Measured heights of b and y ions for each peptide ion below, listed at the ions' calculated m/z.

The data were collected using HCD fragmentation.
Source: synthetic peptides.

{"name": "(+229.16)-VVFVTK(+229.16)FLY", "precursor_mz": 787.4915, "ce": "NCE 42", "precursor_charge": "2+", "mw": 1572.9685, "msms": [[329.239, 999, "b1"], [428.307, 859, "b2"], [566.878, 320, "b6(2+)"], [575.375, 909, "b3"], [640.413, 200, "b7(2+)"], [674.444, 519, "b4"], [696.955, 40, "b8(2+)"], [775.492, 260, "b5"], [799.492, 220, "y4"], [900.539, 280, "y5"], [999.608, 160, "y6"], [1146.676, 180, "y7"], [1245.745, 130, "y8"]]}

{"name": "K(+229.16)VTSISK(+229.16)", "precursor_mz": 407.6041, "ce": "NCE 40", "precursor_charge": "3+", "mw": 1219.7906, "msms": [[229.170, 90, "b2(2+)"], [376.276, 519, "y1"], [457.334, 370, "b2"], [463.308, 999, "y2"], [558.381, 90, "b3"], [576.392, 100, "y3"], [645.413, 100, "b4"], [663.424, 70, "y4"]]}

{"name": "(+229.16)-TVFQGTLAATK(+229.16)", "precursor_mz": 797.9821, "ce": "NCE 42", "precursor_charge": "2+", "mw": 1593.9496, "msms": [[331.218, 999, "b1"], [376.276, 380, "y1"], [430.286, 639, "b2"], [477.323, 300, "y2"], [548.361, 270, "y3"], [577.355, 300, "b3"], [619.398, 210, "y4"], [705.413, 170, "b4"], [732.482, 80, "y5"], [762.435, 120, "b5"], [833.529, 50, "y6"], [863.482, 170, "b6"], [890.551, 120, "y7"], [976.567, 80, "b7"], [1018.609, 30, "y8"], [1047.604, 70, "b8"], [1118.641, 30, "b9"], [1165.678, 40, "y9"], [1264.746, 10, "y10"]]}

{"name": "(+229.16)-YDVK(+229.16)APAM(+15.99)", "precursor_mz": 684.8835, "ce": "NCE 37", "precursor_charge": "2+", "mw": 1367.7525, "msms": [[166.053, 70, "y1"], [237.090, 50, "y2"], [334.143, 100, "y3"], [393.234, 210, "b1"], [405.180, 30, "y4"], [482.797, 460, "b4(2+)"], [508.260, 999, "b2"], [518.316, 759, "b5(2+)"], [566.842, 150, "b6(2+)"], [602.361, 360, "b7(2+)"], [607.329, 330, "b3"], [762.438, 60, "y5"], [861.507, 70, "y6"], [964.587, 150, "b4"], [976.534, 50, "y7"], [1035.624, 110, "b5"]]}

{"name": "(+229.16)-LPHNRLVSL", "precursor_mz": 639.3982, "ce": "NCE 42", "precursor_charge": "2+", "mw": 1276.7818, "msms": [[110.071, 149, "immonium H"], [132.102, 69, "y1"], [219.134, 103, "y2"], [343.254, 804, "b1"], [346.208, 103, "b4(2+)"], [419.748, 34, "y7(2+)"], [424.259, 230, "b5(2+)"], [440.307, 103, "b2"], [480.801, 57, "b6(2+)"], [530.335, 46, "b7(2+)"], [573.851, 46, "b8(2+)"], [577.366, 184, "b3"], [587.388, 46, "y5"], [691.409, 69, "b4"], [701.430, 126, "y6"], [838.489, 80, "y7"], [935.542, 999, "y8"]]}

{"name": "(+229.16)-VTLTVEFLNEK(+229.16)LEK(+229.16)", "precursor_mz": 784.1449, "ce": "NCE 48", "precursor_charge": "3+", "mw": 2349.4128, "msms": [[329.239, 999, "b1"], [376.276, 609, "y1"], [430.286, 899, "b2"], [488.334, 70, "y4(2+)"], [505.318, 270, "y2"], [543.370, 539, "b3"], [609.877, 30, "y6(2+)"], [618.402, 250, "y3"], [644.418, 559, "b4"], [666.419, 30, "y7(2+)"], [739.953, 30, "y8(2+)"], [743.486, 220, "b5"], [872.529, 380, "b6"], [975.660, 50, "y4"], [1019.597, 120, "b7"], [1104.703, 30, "y5"], [1132.682, 40, "b8"], [1218.746, 20, "y6"]]}

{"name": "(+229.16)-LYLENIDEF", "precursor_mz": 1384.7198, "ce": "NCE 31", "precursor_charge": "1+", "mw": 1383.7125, "msms": [[343.254, 490, "b1"], [506.318, 779, "b2"], [619.402, 529, "b3"], [748.444, 839, "b4"], [862.487, 999, "b5"], [975.571, 370, "b6"], [1090.598, 709, "b7"], [1219.641, 310, "b8"]]}

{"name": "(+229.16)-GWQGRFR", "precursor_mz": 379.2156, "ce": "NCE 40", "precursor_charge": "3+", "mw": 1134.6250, "msms": [[175.119, 999, "y1"], [268.159, 50, "y4(2+)"], [287.192, 659, "b1"], [322.187, 320, "y2"], [425.228, 60, "y6(2+)"], [473.271, 180, "b2"], [535.310, 40, "y4"], [601.330, 60, "b3"], [658.351, 40, "b4"], [663.369, 50, "y5"]]}

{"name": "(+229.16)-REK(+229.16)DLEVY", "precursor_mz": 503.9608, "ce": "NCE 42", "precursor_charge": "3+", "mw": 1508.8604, "msms": [[182.081, 666, "y1"], [193.639, 67, "b1(2+)"], [258.161, 67, "b2(2+)"], [281.150, 133, "y2"], [386.271, 67, "b1"], [436.790, 67, "b3(2+)"], [494.303, 999, "b4(2+)"], [498.284, 67, "y6(2+)"], [515.314, 67, "b2"], [550.845, 200, "b5(2+)"], [615.366, 500, "b6(2+)"]]}

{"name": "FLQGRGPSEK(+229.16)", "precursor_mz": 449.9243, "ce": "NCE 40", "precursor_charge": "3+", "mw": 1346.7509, "msms": [[261.160, 70, "b2"], [330.185, 20, "b6(2+)"], [345.205, 100, "y4(2+)"], [373.716, 30, "y5(2+)"], [376.276, 420, "y1"], [451.766, 50, "y6(2+)"], [480.277, 500, "y7(2+)"], [505.318, 240, "y2"], [544.307, 999, "y8(2+)"], [592.350, 300, "y3"], [600.849, 320, "y9(2+)"], [659.362, 20, "b6"], [689.403, 230, "y4"], [746.425, 420, "y5"], [756.415, 30, "b7"], [843.447, 60, "b8"]]}

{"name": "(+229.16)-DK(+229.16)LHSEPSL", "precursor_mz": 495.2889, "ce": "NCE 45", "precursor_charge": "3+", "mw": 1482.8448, "msms": [[110.071, 569, "immonium H"], [132.102, 90, "y1"], [219.134, 200, "y2"], [316.187, 180, "y3"], [345.197, 170, "b1"], [351.731, 430, "b2(2+)"], [408.273, 999, "b3(2+)"], [476.803, 480, "b4(2+)"], [520.319, 160, "b5(2+)"], [570.335, 10, "y8(2+)"], [584.840, 80, "b6(2+)"], [702.455, 40, "b2"], [815.539, 30, "b3"]]}